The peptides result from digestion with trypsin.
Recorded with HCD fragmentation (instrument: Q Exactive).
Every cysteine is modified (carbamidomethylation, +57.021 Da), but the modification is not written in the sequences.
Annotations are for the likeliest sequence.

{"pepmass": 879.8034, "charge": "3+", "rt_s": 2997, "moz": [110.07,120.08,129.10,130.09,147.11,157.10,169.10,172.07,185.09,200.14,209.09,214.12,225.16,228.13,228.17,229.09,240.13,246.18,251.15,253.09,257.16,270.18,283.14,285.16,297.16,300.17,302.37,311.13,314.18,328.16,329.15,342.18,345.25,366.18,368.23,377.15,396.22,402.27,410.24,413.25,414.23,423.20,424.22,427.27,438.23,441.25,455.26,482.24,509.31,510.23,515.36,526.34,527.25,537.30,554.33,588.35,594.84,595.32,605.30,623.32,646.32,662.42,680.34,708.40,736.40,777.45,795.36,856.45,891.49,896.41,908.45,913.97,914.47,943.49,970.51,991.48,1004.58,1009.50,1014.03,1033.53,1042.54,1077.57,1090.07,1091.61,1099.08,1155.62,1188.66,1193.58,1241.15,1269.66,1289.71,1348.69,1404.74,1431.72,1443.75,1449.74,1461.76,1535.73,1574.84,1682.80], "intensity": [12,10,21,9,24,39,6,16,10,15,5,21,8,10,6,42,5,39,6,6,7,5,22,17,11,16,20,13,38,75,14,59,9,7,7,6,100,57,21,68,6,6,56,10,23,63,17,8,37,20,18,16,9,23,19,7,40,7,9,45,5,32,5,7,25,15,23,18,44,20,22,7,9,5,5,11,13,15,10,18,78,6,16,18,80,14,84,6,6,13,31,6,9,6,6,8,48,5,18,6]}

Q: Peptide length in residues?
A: A total of 26 residues.

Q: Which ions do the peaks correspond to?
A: {"y1 +K": 147.11, "y2 +V": 246.18, "y3 +V": 345.25, "y4 +G": 402.27, "y5 +I": 515.36, "y6 +F": 662.42, "y7 +D": 777.45, "y8 +N": 891.49, "y9 +I": 1004.58, "y10 +S": 1091.61, "y11 +P": 1188.66, "y11 2+": 594.84, "y12 +T": 1289.71, "y13 +D": 1404.74, "y14 +G": 1461.76, "y15 +L": 1574.84, "y16 2+ +H": 856.45, "y17 2+ +D": 913.97, "y18 2+ +I": 970.51, "y19 2+ +S": 1014.03, "y20 2+ +G": 1042.54, "y21 2+ +L": 1099.08, "y22 2+ +I": 1155.62, "y24 2+ +GN": 1241.15, "y25 2+ +G": 1269.66, "b2 +VG": 157.10, "b3 +G": 214.12, "b4 +N": 328.16, "b5 +I": 441.25, "b6 +L": 554.33, "b14": 1348.69, "b15 +T": 1449.74, "y1-NH3": 130.09, "y2-H2O": 228.17, "y14-H2O": 1443.75, "y20-H2O 2+": 1033.53, "y21-H2O 2+": 1090.07, "b4-NH3": 311.13, "b5-NH3": 424.22, "b6-NH3": 537.30, "b15-H2O": 1431.72, "a2": 129.10, "a4": 300.17, "a5": 413.25, "a6": 526.34, "internal GN": 172.07, "internal PS": 185.09, "internal NI-CO": 200.14, "internal NI": 228.13, "internal GGN": 229.09, "internal HL": 251.15, "internal DH": 253.09, "internal IGV": 270.18, "internal GNI": 285.16, "internal GGNI": 342.18, "internal IDH": 366.18, "internal NDF": 377.15, "internal DHLG": 423.20, "internal PSIND": 527.25, "imm. H": 110.07, "imm. F": 120.08, "y17 2+ iso1": 914.47}

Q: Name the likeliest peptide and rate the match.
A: VGGNILGSIDHLGDTPSINDFIGVVK
Match probability: 0.99

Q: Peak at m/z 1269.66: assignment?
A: m/z 1269.66, ion y25 2+, the last 25 residues (GGNILGSIDHLGDTPSINDFIGVVK), charge 2+.

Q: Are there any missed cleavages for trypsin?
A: No missed sites.